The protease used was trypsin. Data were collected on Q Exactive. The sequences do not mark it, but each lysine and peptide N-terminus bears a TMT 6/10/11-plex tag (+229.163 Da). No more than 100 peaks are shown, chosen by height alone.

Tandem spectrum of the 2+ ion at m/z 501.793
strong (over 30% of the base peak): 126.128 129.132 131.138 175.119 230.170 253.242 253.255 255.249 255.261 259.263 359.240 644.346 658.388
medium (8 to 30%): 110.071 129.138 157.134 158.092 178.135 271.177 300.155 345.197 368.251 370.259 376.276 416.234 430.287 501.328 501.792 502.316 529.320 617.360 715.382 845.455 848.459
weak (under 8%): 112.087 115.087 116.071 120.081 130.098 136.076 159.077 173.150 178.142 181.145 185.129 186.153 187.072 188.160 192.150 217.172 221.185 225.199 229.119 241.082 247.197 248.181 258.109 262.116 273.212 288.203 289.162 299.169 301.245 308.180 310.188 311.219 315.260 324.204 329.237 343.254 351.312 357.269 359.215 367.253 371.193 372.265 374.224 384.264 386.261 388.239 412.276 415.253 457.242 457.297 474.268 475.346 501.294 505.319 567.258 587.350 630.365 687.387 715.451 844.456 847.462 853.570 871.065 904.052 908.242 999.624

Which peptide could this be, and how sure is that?
DALDAIR, 0.99

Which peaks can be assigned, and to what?
ion	m/z
b4	644.35
y1	175.12
tag ion	230.17
y3	359.24
reporter	126.13
reporter	131.14
reporter	129.13
y6	658.39
reporter	129.14
b5	715.38
b1	345.20
b2	416.23
b3	529.32
precursor++	501.79
y1-NH3	158.09
y2-NH3	271.18
internal ALD	300.16
a2	388.24
immonium R-NH3	112.09
y2	288.20
internal ALDA	371.19
y5	587.35
a5	687.39
y4	474.27
y4-NH3	457.24

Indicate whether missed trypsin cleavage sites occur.
No.

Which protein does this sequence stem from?
Cyclic nucleotide-gated ion channel 14 (KIW84_050884, A0A9D4WKP1, Pisum sativum), residues 50 to 56.